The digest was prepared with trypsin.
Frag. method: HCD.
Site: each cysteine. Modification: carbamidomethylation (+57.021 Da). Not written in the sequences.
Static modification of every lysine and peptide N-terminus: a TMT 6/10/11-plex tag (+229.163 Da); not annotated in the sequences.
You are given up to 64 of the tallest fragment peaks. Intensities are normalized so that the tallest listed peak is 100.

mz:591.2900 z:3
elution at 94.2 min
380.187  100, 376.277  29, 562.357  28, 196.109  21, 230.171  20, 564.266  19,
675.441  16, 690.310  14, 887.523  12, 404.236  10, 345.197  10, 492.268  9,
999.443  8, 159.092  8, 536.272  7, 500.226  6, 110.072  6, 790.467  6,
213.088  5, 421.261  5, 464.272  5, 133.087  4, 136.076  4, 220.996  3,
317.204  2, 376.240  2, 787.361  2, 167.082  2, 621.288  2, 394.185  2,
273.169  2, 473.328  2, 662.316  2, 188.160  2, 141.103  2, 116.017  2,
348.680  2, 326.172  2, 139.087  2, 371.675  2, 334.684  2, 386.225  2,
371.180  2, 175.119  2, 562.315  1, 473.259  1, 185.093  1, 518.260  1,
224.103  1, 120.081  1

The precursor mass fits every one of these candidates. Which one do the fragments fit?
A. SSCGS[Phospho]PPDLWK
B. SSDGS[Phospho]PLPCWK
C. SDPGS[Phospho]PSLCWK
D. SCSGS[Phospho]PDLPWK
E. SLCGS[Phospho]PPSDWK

Choice A (SSCGS[Phospho]PPDLWK). Compare the matched b and y ions: 9 for A, 4 for B, 3 for C, 6 for D and 3 for E.

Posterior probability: 0.99
Peak identities:
y1: 376.277
y2: 562.357
whole tag: 230.171
b3: 564.266
y3: 675.441
b5-H3PO4: 690.310
y5: 887.523
b2: 404.236
b8-H3PO4: 999.443
W immonium: 159.092
a3: 536.272
y4: 790.467
internal PD: 213.088
b1: 317.204
a2: 376.240
b6-H3PO4: 787.361
b4: 621.288
y2-NH3^2: 273.169
internal PDL: 326.172
b2-H2O: 386.225
internal PD-CO: 185.093